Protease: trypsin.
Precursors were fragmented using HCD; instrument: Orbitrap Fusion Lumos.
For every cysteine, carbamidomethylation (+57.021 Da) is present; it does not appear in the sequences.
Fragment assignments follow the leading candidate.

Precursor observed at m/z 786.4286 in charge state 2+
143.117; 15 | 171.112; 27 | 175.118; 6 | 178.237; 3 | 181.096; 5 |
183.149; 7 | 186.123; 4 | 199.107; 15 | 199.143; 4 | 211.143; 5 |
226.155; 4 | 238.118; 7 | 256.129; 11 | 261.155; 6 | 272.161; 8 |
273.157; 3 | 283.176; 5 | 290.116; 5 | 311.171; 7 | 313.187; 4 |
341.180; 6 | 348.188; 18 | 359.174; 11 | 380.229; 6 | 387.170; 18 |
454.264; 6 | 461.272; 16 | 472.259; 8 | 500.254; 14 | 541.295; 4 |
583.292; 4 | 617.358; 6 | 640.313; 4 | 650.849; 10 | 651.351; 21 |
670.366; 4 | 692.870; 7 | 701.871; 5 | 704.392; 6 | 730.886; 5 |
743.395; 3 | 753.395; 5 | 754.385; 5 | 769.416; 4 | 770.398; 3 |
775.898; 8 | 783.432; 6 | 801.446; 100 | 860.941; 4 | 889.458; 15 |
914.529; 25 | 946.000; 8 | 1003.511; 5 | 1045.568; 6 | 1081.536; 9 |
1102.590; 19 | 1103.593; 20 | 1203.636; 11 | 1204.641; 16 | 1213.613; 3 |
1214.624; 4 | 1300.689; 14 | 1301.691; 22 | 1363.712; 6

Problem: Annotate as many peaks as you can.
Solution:
261.16 y3 +GGK
348.19 y4 +S
461.27 y5 +L
617.36 y7 +GV
704.39 y8 +S
801.45 y9 +P
914.53 y10 +L
1045.57 y11 +M
1102.59 y12 +G
1203.64 y13 +T
1300.69 y14 +P
650.85 y14(2+)
171.11 b2 +GL
272.16 b3 +T
186.12 y2-18
783.43 y9-18
640.31 b7-18
753.40 b8-18
143.12 a2
181.10 internal TP-18
183.15 internal LP-28
199.11 internal TP
211.14 internal LP
238.12 internal PTG-18
256.13 internal PTG
290.12 internal TGM
341.18 internal PSGV
387.17 internal PTGM
454.26 internal PSGVL
500.25 internal PTGML
541.30 internal PSGVLS
1103.59 y12 isotope
1204.64 y13 isotope
1301.69 y14 isotope

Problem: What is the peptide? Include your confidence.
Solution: GLTPTGMLPSGVLSGGK
Confidence in the match: very strong, 99%
Lower-ranked matches: none found

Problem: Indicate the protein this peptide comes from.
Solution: Protein phosphatase 3 catalytic subunit alpha (Ppp3ca, P63328), residues 425 to 441.